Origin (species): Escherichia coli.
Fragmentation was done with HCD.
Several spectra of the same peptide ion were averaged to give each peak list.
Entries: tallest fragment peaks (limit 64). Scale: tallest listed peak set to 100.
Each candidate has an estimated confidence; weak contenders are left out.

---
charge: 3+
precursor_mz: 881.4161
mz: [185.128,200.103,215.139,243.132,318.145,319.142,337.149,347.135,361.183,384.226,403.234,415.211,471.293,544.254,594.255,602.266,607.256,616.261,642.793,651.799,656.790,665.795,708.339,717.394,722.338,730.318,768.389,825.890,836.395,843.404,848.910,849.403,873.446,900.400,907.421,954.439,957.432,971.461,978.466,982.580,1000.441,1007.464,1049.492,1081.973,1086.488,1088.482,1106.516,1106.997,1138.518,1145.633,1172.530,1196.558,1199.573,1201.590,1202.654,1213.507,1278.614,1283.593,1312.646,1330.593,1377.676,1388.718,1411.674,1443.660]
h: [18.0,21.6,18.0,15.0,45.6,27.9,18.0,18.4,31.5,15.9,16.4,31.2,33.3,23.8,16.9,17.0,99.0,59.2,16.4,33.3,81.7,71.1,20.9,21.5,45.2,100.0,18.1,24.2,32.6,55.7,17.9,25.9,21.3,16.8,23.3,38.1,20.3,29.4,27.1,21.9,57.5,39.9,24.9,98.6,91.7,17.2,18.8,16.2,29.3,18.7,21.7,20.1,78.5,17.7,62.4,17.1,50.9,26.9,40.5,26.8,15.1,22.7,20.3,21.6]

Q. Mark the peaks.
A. 415.211: y3 +HMK, 544.254: y4 +E, 337.149: y5^2 +E, 730.318: y6 +G, 843.404: y7 +L, 971.461: y8 +Q, 1086.488: y9 +D, 1199.573: y10 +L, 1312.646: y11 +I, 1106.516: y20^2, 318.145: b3 +PGY, 616.261: b12^2, 1330.593: b13 +V, 665.795: b13^2, 1443.660: b14 +I, 722.338: b14^2, 836.395: b16^2 +LD, 954.439: y8-NH3, 1213.507: b12-H2O, 607.256: b12-H2O^2, 656.790: b13-H2O^2

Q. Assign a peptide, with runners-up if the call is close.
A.
  PGYLGNC(+57.02)HSSGTVILDQLGEEHMK (confident, 99%)

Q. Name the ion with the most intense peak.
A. The signal at m/z 730.318 corresponds to y6, namely the last 6 residues (GEEHMK), charge 1+.

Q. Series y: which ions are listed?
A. y3, y4, y5, y6, y7, y8, y9, y10, y11 and y20.

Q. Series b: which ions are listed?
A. b3, b12, b13, b14 and b16.